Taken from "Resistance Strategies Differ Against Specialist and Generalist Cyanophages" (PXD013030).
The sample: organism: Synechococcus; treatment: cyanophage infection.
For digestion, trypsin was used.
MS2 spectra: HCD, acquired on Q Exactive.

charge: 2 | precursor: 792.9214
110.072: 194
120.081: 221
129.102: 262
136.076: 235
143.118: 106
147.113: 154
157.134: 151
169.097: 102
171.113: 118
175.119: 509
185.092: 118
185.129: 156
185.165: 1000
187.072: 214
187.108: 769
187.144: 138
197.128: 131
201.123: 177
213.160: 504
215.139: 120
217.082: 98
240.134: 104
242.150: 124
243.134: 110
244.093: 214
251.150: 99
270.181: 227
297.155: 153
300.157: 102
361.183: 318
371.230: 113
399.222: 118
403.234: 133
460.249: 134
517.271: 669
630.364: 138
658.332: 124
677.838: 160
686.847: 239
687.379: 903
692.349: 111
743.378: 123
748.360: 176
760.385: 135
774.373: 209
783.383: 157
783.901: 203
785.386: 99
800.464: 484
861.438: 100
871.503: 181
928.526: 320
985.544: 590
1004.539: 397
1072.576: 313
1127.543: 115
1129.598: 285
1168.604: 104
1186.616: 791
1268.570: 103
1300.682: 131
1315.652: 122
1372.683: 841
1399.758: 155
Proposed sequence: VIGEGGSGGALGIGVADR
Confidence: 0.99
Elemental formula: C66H113N21O24
Calculated monoisotopic mass: 1583.8267 Da
Error: +1.0 ppm
Explained intensity: 67%
Measured neutral mass: 1583.828 Da
Cleavage: one end was not made by the enzyme
Residues the ladder does not order: A16-D17
Peak labels:
ion	m/z
internal IG-CO	143.12
internal AL-CO	157.13
internal IG	171.11
y1	175.12
internal AL	185.13
a2	185.17
internal GE	187.07
b2	213.16
internal GAL	242.15
internal GEG	244.09
b3	270.18
internal IGE	300.16
y3	361.18
a4	371.23
b4	399.22
y4	460.25
y5	517.27
y6	630.36
y15(2+)	658.33
y16-H2O(2+)	677.84
y16(2+)	686.85
y7	687.38
y17(2+)	743.38
b10	785.39
y8	800.46
y9	871.50
y10	928.53
y11	985.54
y12	1072.58
y13	1129.60
y14-H2O	1168.60
y14	1186.62
y15	1315.65
y16	1372.68